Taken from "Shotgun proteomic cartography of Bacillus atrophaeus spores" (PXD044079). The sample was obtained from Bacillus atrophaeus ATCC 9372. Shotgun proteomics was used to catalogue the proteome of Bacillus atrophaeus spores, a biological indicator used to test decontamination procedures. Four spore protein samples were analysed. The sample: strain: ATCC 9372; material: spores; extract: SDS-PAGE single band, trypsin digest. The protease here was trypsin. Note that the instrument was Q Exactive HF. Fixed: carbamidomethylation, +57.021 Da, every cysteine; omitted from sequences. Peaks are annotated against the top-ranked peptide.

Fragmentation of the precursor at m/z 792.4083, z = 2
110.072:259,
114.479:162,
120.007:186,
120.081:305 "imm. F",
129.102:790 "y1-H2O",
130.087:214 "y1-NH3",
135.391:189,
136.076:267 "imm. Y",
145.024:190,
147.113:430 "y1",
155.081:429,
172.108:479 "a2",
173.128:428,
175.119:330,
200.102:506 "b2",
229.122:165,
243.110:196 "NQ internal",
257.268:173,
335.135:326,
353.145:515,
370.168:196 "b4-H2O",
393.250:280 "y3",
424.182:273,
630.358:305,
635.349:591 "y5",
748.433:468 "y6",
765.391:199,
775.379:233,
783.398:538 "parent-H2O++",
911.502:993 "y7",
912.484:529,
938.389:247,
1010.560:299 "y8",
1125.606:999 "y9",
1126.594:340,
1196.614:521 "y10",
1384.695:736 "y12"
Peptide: QASTADVYLNQFVK
Chance of being right: 0.99
Modifications: none | Chemical formula: C71H110N18O23 | Calculated mass: 1582.7991 Da | Intensity explained: 62% | Cleavages seen: 9 of 13 | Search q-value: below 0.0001 | Precursor neutral mass: 1582.802 Da